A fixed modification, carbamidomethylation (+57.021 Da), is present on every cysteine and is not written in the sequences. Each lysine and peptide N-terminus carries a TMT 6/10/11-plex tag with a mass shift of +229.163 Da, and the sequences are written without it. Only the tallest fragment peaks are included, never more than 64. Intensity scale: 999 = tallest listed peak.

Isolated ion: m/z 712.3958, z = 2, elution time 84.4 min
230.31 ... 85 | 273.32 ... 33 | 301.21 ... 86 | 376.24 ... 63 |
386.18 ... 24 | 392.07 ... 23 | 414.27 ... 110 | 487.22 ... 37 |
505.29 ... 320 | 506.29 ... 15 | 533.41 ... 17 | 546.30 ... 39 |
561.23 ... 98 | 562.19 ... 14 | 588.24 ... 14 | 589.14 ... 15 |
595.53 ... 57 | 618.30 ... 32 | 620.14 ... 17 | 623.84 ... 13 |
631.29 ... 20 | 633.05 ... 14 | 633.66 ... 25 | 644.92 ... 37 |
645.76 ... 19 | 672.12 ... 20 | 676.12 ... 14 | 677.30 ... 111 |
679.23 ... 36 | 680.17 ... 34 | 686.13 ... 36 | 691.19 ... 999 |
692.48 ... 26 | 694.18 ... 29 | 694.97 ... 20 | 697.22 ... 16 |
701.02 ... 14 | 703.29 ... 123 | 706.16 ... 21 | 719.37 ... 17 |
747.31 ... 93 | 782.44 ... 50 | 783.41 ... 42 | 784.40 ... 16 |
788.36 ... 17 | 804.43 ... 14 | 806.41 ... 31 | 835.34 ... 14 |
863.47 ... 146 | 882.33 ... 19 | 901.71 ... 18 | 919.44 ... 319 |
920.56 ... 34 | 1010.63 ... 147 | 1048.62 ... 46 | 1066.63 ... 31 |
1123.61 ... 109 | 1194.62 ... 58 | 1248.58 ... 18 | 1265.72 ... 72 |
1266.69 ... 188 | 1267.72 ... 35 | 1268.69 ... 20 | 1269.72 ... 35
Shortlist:
#1 ALFGEGDEK, 0.99
Mods: only the fixed ones; Elemental formula: C58[13C]8H104N12[15N]2O20; Monoisotopic mass: 1422.7760 Da; Error: +0.7 ppm; Intensity explained: 46%; Backbone bonds with an ion: 8 of 8
Fragment ions:
y1: 376.24
y2: 505.29
y4: 677.30
y5: 806.41
y6: 863.47
y7: 1010.63
y8: 1123.61
b1: 301.21
b2: 414.27
b3: 561.23
b4: 618.30
b5: 747.31
b6: 804.43
b7: 919.44
b8: 1048.62
y2-H2O: 487.22
a1: 273.32
a2: 386.18
p-H2O++: 703.29
y2 M+1: 506.29
b3 M+1: 562.19
b7 M+1: 920.56

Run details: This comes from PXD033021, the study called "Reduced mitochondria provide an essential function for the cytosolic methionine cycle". The material is from Paratrimastix pyriformis. The sample: material: cells; tmt channels: differential centrifugation subcellular fractions (LOPIT). The proteins underwent trypsin digestion. How were the spectra acquired? On Orbitrap Fusion, using CID. Fragment tolerance: 0.5 m/z.